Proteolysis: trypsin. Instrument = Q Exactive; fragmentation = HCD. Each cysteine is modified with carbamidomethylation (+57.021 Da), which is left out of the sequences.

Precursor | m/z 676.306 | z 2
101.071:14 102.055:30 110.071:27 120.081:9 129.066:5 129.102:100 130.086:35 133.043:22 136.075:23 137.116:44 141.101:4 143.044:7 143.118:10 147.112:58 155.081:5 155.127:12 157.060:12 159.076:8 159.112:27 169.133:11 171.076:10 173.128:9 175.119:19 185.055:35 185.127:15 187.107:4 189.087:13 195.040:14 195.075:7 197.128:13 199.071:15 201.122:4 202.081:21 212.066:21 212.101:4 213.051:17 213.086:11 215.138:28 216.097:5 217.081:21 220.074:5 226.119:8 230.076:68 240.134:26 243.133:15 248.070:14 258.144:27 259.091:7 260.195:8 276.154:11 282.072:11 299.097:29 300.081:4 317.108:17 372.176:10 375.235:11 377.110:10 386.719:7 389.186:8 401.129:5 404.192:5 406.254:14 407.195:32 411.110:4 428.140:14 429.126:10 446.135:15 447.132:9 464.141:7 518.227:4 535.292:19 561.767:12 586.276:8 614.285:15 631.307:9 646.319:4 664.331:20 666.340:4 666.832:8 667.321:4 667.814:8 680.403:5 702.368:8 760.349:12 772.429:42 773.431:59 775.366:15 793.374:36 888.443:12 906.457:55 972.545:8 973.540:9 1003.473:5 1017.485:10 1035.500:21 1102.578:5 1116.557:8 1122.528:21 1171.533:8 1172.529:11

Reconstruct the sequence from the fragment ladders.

Neutral mass 1350.597 Da (precursor m/z 676.306, 2+).

With water plus a proton (19.018) as the starting point, the y ladder from the C-terminus reads:
y1 147.112: +128.094 = K
y2 276.154: +129.042 = E
y3 407.195: +131.041 = M
y4 535.292: +128.097 = K
y5 664.331: +129.039 = E
y6 793.374: +129.043 = E
y7 906.457: +113.083 = L/I
y8 1035.500: +129.043 = E
y9 1122.528: +87.028 = S
Spacing between the final y ion and MH+: 229.08 = a gap consistent with D + N

b ions read from the N-terminal end; the starting point is a proton (1.007):
b2 230.076: +229.069 = a gap consistent with D + N
b3 317.108: +87.032 = S

So far the sequence reads [229.069 Da]SELEEKMEK, with masses in place of the unread parts. Read L as L or I.

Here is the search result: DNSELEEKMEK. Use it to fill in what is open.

DN weighs 229.070, for the gap of 229.069.
Calculated mass 1350.597 Da; observed 1350.597 Da.

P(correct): 0.99
Peak assignments: 147.112 = y_1 +K | 276.154 = y_2 +E | 407.195 = y_3 +M | 535.292 = y_4 +K | 664.331 = y_5 +E | 793.374 = y_6 +E | 906.457 = y_7 +L | 1035.500 = y_8 +E | 1122.528 = y_9 +S | 561.767 = y_9++ | 230.076 = b_2 +DN | 317.108 = b_3 +S | 129.102 = y_1-H2O | 130.086 = y_1-NH3 | 258.144 = y_2-H2O | 389.186 = y_3-H2O | 646.319 = y_5-H2O | 775.366 = y_6-H2O | 888.443 = y_7-H2O | 1017.485 = y_8-H2O | 212.066 = b_2-H2O | 213.051 = b_2-NH3 | 299.097 = b_3-H2O | 300.081 = b_3-NH3 | 428.140 = b_4-H2O | 429.126 = b_4-NH3 | 202.081 = a_2 | 372.176 = internal-ELE | 518.227 = internal-EEKM | 102.055 = E immonium